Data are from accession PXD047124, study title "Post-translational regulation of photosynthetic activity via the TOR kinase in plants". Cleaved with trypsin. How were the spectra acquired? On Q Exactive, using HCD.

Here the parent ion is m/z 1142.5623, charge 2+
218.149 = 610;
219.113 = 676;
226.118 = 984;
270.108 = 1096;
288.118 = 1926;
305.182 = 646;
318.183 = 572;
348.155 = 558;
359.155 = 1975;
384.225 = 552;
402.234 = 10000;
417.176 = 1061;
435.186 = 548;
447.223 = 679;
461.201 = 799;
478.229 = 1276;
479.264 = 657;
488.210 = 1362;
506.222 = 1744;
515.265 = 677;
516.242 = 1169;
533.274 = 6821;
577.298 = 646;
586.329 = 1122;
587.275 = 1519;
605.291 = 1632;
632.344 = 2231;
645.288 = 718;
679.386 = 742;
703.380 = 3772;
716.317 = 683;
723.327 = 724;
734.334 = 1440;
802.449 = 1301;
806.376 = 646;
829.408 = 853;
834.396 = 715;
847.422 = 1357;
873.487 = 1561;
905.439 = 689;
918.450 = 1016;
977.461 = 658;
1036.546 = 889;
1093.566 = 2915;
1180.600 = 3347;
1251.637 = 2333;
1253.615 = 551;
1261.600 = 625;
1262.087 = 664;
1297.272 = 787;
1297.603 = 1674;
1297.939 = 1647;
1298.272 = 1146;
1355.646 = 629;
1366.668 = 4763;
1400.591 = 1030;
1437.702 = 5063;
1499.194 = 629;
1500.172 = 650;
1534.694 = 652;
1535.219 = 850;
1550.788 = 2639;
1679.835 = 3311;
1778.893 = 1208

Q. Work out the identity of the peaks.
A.
218.149	y2 +AK
305.182	y3 +S
402.234	y4 +P
533.274	y5 +M
632.344	y6 +V
703.380	y7 +A
802.449	y8 +V
873.487	y9 +A
1036.546	y10 +Y
1093.566	y11 +G
1180.600	y12 +S
1251.637	y13 +A
1366.668	y14 +D
1437.702	y15 +A
1550.788	y16 +L
1679.835	y17 +E
1778.893	y18 +V
288.118	b3 +ASE
359.155	b4 +A
506.222	b5 +F
605.291	b6 +V
734.334	b7 +E
847.422	b8 +L
918.450	b9 +A
384.225	y4-H2O
515.265	y5-H2O
516.242	y5-NH3
270.108	b3-H2O
488.210	b5-H2O
587.275	b6-H2O
716.317	b7-H2O
829.408	b8-H2O
478.229	a5
577.298	a6
219.113	int(AF)
318.183	int(AFV)
348.155	int(EAF)
435.186	int(SEAF)
447.223	int(EAFV)

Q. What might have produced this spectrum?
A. ASEAFVELADASGYAVAVMPSAK [0.99]

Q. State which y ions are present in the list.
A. y2, y3, y4, y5, y6, y7, y8, y9, y10, y11, y12, y13, y14, y15, y16, y17 and y18.

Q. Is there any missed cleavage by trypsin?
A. Count: 0.